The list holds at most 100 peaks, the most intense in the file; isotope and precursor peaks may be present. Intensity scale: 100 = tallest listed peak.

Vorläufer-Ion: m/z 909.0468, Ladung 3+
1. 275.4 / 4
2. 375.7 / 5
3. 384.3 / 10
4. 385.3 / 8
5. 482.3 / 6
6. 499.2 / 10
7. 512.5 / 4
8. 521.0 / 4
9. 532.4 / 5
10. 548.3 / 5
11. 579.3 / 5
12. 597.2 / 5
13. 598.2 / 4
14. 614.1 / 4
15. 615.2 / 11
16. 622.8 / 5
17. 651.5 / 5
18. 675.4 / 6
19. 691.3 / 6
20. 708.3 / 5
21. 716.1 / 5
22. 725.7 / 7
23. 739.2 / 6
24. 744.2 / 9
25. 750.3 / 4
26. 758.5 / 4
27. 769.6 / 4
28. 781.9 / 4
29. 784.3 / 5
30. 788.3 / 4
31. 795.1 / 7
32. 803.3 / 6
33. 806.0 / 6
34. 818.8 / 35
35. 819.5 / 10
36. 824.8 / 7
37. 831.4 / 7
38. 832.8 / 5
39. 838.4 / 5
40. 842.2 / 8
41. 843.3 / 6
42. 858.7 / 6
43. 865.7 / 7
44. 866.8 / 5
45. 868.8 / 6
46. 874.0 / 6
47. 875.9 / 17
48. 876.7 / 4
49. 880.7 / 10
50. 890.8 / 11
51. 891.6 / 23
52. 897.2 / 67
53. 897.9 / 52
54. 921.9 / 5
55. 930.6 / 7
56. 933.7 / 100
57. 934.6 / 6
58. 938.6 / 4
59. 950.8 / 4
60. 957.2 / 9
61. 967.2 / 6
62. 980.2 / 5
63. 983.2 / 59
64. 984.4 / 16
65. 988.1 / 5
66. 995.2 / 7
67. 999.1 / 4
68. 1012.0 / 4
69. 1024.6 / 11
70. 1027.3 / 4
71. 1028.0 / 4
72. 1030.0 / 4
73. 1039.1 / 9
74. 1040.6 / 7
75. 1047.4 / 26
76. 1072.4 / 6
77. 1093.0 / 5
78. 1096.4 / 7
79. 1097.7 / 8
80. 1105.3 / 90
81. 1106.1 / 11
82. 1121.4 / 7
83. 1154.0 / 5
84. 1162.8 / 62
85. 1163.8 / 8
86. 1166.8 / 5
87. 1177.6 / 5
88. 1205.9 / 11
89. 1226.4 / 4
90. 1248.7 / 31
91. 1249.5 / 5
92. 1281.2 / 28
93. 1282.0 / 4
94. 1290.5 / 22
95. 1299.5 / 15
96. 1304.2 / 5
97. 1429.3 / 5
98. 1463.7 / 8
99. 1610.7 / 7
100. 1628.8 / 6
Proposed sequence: QTGDDDEVDDFEDFIFSHFFGDK
Certainty: 99%
Mods: none | Elemental formula: C122H161N27O45 | Calculated monoisotopic mass: 2724.1140 Da | Error: +1.7 ppm | Bond coverage: 11 of 22 | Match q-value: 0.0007 | From protein: Pre-B-cell leukemia transcription factor-interacting protein 1 (Pbxip1, A2VD12) | Observed mass: 2724.119 Da | Stretches of unproven order: G3-D4, F11-F14, I15-S17, H18-K23
Marked peaks: 384.3 b4-H2O | 499.2 b5-H2O | 615.2 b6-NH3 | 744.2 b7-NH3 | 750.3 y6 | 818.8 y13 2+ | 842.2 b8-H2O | 875.9 y14 2+ | 933.7 y15 2+ | 957.2 b9-H2O | 983.2 y16 2+ | 1047.4 y17 2+ | 1072.4 b10-H2O | 1097.7 y9 | 1105.3 y18 2+ | 1162.8 y19 2+ | 1248.7 y21 2+ | 1281.2 b22-H2O 2+ | 1299.5 y22 2+

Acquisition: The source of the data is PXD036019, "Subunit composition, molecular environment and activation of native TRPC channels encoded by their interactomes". Species in the dataset: Mus musculus and Rattus norvegicus. Experimental condition: material: brain plasma membrane-enriched fraction; extract: solubilised in ComplexioLyte CL-91. Digestion protease: trypsin. The fragment scans are low resolution (about ±0.5 m/z).